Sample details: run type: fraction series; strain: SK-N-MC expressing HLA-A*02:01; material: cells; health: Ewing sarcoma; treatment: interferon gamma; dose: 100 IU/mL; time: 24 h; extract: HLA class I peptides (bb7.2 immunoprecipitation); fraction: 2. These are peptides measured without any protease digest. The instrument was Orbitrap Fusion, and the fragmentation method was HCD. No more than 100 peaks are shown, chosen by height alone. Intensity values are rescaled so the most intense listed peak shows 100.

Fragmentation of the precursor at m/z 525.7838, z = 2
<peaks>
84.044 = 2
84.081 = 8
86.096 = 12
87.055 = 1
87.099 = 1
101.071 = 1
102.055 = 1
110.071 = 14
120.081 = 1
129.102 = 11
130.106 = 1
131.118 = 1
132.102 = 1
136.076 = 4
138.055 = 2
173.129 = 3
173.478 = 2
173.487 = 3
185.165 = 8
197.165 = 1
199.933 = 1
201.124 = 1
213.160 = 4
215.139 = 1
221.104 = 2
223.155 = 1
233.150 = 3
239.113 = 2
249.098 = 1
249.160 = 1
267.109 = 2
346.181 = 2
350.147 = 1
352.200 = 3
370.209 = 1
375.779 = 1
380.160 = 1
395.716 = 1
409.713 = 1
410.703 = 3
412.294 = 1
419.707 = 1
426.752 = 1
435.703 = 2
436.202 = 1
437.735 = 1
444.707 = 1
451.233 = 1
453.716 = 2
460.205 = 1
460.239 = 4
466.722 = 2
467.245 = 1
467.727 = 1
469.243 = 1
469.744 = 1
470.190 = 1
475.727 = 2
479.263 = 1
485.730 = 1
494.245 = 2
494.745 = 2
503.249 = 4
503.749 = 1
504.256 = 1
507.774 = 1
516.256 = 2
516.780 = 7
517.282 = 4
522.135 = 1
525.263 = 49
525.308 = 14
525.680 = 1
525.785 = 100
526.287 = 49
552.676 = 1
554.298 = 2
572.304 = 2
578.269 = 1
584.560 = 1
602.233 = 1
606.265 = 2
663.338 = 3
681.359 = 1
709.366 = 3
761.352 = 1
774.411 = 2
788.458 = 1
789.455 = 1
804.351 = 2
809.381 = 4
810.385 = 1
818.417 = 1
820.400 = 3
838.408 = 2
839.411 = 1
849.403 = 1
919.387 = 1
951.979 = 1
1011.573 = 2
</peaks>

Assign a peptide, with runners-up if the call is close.
VLEHTTHTL 0.99

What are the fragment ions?
132.102: y1, 233.150: y2, 370.209: y3, 572.304: y5, 709.366: y6, 838.408: y7, 419.707: y7++, 213.160: b2, 479.263: b4, 681.359: b6, 818.417: b7, 409.713: b7++, 460.239: b8++, 215.139: y2-H2O, 352.200: y3-H2O, 554.298: y5-H2O, 346.181: y6-H2O++, 820.400: y7-H2O, 410.703: y7-H2O++, 467.245: y8-H2O++, 451.233: b8-H2O++, 185.165: a2, 516.780: parent-H2O++, 525.785: parent++, 221.104: int HT-H2O, 239.113: int HT, 249.098: int EH-H2O, 267.109: int EH, 84.044: Imm-E-H2O, 86.096: Imm-L/I, 102.055: Imm-E, 110.071: Imm-H, 87.099: Imm-L/I M+1, 517.282: parent-H2O++ M+1, 526.287: parent++ M+1, 839.411: y7 M+1

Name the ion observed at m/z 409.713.
m/z 409.713 = b7++; the first 7 residues (VLEHTTH), charge 2+.